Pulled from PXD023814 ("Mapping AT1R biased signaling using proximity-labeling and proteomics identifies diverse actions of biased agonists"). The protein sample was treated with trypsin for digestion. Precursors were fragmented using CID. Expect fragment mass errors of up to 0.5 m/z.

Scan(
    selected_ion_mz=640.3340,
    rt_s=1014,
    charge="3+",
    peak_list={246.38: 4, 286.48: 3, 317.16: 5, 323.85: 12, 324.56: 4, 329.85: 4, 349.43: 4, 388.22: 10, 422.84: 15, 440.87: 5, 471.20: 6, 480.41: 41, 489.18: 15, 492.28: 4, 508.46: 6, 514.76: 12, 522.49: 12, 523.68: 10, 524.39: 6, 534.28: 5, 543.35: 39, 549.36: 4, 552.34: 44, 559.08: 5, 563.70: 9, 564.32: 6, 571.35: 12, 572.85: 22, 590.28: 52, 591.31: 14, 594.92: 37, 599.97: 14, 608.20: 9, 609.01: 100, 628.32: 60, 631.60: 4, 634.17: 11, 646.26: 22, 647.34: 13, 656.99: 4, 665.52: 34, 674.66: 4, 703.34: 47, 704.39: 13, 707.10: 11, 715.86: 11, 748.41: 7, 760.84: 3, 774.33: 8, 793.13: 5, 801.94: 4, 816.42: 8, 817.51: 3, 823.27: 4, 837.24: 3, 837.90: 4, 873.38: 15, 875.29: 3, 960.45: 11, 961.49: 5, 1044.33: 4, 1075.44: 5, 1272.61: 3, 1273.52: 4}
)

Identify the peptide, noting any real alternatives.
(+229.16)-GFHSGEDSGLITTAAAR
Conf.: 0.99

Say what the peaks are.
317.16 y3; 329.85 b4^2; 388.22 y4; 422.84 b6^2; 480.41 b7^2; 489.18 y5; 514.76 b8-18^2; 543.35 a3; 552.34 b9^2; 571.35 b3; 590.28 y6; 591.31 y6 13C; 599.97 b10-18^2; 609.01 b10^2; 631.60 y13^2; 665.52 b11^2; 703.34 y7; 704.39 y7 13C; 707.10 b12-18^2; 715.86 b12^2; 801.94 b14^2; 816.42 y8; 817.51 y8 13C; 873.38 y9; 960.45 y10; 961.49 y10 13C; 1075.44 y11

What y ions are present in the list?
y3, y4, y5, y6, y7, y8, y9, y10, y11 and y13.